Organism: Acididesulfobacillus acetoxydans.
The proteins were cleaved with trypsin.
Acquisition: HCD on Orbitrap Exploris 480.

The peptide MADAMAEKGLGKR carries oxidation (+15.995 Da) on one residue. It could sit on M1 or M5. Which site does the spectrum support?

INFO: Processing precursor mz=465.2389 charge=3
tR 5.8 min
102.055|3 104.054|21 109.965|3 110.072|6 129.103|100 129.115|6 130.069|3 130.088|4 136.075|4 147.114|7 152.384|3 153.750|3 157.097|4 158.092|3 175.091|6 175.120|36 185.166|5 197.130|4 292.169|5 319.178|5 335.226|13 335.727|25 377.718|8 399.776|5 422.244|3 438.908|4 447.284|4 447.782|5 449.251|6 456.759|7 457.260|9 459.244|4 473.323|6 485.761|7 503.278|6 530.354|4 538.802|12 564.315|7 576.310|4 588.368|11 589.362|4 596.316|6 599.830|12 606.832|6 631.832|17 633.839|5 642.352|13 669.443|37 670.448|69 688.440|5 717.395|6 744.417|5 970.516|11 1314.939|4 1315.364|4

It sits on M5: MADAM[Oxidation]AEKGLGKR. Judged by y10++ at 538.802, y11++ at 596.316 and y12++ at 631.832, the fit is to M5 and not to M1.

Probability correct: 0.99
Peak assignments:
| m/z | ion |
|---|---|
| 102.055 | E immonium |
| 104.054 | M immonium |
| 129.115 | R immonium |
| 158.092 | y1-NH3 |
| 175.091 | a2 |
| 175.120 | y1 |
| 473.323 | y4 |
| 503.278 | y9++ |
| 538.802 | y10++ |
| 564.315 | y11-CH4SO++ |
| 596.316 | y11++ |
| 599.830 | y12-CH4SO++ |
| 631.832 | y12++ |